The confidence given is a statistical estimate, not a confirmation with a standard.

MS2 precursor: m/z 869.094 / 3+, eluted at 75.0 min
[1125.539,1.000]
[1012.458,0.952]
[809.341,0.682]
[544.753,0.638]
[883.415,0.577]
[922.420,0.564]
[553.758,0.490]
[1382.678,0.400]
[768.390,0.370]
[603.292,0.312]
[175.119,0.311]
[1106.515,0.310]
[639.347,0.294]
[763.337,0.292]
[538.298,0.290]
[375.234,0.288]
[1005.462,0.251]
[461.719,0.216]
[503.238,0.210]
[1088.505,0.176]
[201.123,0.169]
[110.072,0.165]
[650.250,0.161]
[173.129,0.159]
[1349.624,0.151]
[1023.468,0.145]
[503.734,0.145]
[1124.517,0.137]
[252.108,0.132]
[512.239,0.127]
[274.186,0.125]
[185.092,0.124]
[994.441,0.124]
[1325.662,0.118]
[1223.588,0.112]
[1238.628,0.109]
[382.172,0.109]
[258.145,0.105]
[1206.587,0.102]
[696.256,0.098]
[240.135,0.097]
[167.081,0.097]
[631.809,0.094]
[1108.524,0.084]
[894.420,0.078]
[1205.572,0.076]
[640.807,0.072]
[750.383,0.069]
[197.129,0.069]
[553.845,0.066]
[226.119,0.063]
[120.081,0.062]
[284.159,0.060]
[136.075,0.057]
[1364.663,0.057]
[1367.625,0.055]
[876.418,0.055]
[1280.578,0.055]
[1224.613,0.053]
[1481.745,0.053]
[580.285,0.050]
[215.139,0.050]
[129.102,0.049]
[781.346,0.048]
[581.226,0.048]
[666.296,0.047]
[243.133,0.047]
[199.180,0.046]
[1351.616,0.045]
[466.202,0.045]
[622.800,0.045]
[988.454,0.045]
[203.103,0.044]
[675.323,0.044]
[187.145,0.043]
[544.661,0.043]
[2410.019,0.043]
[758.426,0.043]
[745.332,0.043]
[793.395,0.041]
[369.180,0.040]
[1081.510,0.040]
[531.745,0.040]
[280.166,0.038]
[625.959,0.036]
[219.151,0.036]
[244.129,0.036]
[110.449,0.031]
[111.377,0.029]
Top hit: HNVDDSLLT(+27.99)TVGSLLEDETYTVR (prob. 60%); else HNVDDS(+27.99)LLTTVGSLLEDETYTVR (prob. 25%)
Positional isomers that this scan does not fully resolve.
Neutral mass: 2604.260 Da
Fragment matches, taking the likeliest candidate: immonium H (110.072), immonium Y (136.075), int(SL-CO) (173.129), y1 (175.119), int(SL) (201.123), int(LT(+27.99)-CO) (215.139), int(VGS-H2O) (226.119), int(TVG-H2O) (240.135), int(LT(+27.99)) (243.133), int(VGS) (244.129), b2 (252.108), int(TVG) (258.145), y2 (274.186), y3 (375.234), b7-H2O²⁺ (382.172), b4 (466.202), b9-H2O²⁺ (503.238), b9²⁺ (512.239), y4 (538.298), b10-H2O²⁺ (553.758), b5 (581.226), b11-H2O²⁺ (603.292), b12-H2O²⁺ (631.809), y5 (639.347), b12²⁺ (640.807), b6-H2O (650.250), b13-H2O²⁺ (675.323), y6-H2O (750.383), b7-H2O (763.337), y6 (768.390), b7 (781.346), b8-H2O (876.418), y7 (883.415), b8 (894.420), y8-H2O (994.441), b9-H2O (1005.462), y8 (1012.458), b9 (1023.468), b10-H2O (1106.515), y9-NH3 (1108.524), b10 (1124.517), y9 (1125.539), b11-H2O (1205.572), b11 (1223.588), y10 (1238.628), y11 (1325.662), b13-H2O (1349.624), y12-H2O (1364.663), b13 (1367.625), y12 (1382.678), y13 (1481.745)

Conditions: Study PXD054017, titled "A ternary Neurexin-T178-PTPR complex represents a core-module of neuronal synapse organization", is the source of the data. The study's record names Mus musculus and Rattus norvegicus. Conditions of this sample: genotype: T178B knockdown (shRNA); treatment: affinity purification with anti-PTPRS; method: Q Exactive HF-X, HCD top25. The protease here was trypsin.